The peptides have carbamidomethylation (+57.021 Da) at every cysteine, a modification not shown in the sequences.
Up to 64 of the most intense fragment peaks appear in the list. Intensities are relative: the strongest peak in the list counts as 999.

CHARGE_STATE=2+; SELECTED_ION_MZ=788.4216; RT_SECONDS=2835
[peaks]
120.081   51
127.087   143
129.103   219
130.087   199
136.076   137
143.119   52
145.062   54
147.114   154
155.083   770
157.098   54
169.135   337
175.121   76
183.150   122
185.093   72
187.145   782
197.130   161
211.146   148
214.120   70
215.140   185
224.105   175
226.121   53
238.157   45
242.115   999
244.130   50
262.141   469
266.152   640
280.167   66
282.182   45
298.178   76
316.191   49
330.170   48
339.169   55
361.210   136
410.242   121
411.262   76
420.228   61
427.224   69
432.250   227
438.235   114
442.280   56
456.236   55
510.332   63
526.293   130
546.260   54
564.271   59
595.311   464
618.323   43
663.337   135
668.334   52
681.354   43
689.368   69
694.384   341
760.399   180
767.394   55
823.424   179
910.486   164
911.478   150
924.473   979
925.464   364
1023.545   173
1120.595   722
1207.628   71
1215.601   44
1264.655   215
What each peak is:
147.114 y(1) +K
262.141 y(2) +D
361.210 y(3) +V
432.250 y(4) +A
595.311 y(5) +Y
694.384 y(6) +V
823.424 y(7) +E
924.473 y(8) +T
1023.545 y(9) +V
1120.595 y(10) +P
1207.628 y(11) +S
1264.655 y(12) +G
681.354 y(13)²⁺ +P
215.140 b(2) +TL
129.103 y(1)-H2O
130.087 y(1)-NH3
244.130 y(2)-H2O
197.130 b(2)-H2O
438.235 b(5)-H2O
187.145 a(2)
127.087 int. PG-CO
145.062 int. GS
155.083 int. PG
157.098 int. SP-CO
183.150 int. LP-CO
185.093 int. SP
211.146 int. LP
224.105 int. PGS-H2O
242.115 int. PGS
280.167 int. PVT-H2O
298.178 int. PVT
330.170 int. VTE
339.169 int. PGSP
427.224 int. PVTE
526.293 int. PVTEV
136.076 immonium Y
Interpretation: TLPGSPVTEVYAVDK
Probability: 0.99
Modified residues: none | Elemental formula: C71H114N16O24 | Monoisotopic mass: 1574.8192 Da | Precursor error: +6.0 ppm | Bonds covered: 13 of 14 | Source protein: Protocadherin-20 (PCDH20, Q8N6Y1) | Neutral mass: 1574.829 Da | Order not shown by the fragments: T1-L2

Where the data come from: The sample analysed here came from Homo sapiens. Fragmentation technique: HCD.